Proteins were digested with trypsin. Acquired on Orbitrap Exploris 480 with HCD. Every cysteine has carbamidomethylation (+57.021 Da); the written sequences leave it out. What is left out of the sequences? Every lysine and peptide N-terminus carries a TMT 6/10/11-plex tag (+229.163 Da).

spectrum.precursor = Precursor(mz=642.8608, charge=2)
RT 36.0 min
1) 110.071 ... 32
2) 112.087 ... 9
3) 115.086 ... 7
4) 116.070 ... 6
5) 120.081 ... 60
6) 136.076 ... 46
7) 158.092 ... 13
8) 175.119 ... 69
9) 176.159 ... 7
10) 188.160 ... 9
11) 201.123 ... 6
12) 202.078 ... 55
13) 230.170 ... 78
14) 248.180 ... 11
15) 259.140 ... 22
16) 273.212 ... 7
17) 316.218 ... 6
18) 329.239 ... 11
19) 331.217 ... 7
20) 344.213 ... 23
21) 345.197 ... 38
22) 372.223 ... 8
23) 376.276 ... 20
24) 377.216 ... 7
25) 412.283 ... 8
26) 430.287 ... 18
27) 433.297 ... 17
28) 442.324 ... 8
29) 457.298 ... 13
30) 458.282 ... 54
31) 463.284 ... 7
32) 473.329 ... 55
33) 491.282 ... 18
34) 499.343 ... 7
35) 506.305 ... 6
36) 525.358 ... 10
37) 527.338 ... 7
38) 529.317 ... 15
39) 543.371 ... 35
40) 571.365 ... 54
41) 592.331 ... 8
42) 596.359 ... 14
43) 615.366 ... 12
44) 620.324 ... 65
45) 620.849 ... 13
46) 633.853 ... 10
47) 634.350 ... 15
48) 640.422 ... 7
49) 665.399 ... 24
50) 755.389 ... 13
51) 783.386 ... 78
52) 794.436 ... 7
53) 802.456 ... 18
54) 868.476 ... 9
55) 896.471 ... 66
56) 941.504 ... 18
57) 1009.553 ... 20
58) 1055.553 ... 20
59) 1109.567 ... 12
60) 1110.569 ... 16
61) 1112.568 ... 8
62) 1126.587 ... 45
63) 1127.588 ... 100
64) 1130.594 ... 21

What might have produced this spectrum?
{"NFEYLLTR": "very strong"}

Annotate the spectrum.
112.087 -> imm. R-NH3; 120.081 -> imm. F; 136.076 -> imm. Y; 158.092 -> y1-NH3; 175.119 -> y1; 230.170 -> intact tag; 259.140 -> y2-NH3; 316.218 -> a1; 344.213 -> b1; 372.223 -> y3-NH3; 463.284 -> a2; 491.282 -> b2; 592.331 -> a3; 620.324 -> b3; 633.853 -> parent-H2O++; 634.350 -> parent-NH3++; 665.399 -> y5; 755.389 -> a4; 783.386 -> b4; 794.436 -> y6; 868.476 -> a5; 896.471 -> b5; 941.504 -> y7; 1009.553 -> b6

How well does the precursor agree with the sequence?
The computed m/z is 642.8611; the error is therefore -0.5 ppm.

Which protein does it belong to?
AAA family ATPase (EU348_14475, A0A411DPN1, Chryseobacterium indologenes), residues 65 to 72 (not unique: other genes encoding it, 5).

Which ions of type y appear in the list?
y1, y5, y6 and y7.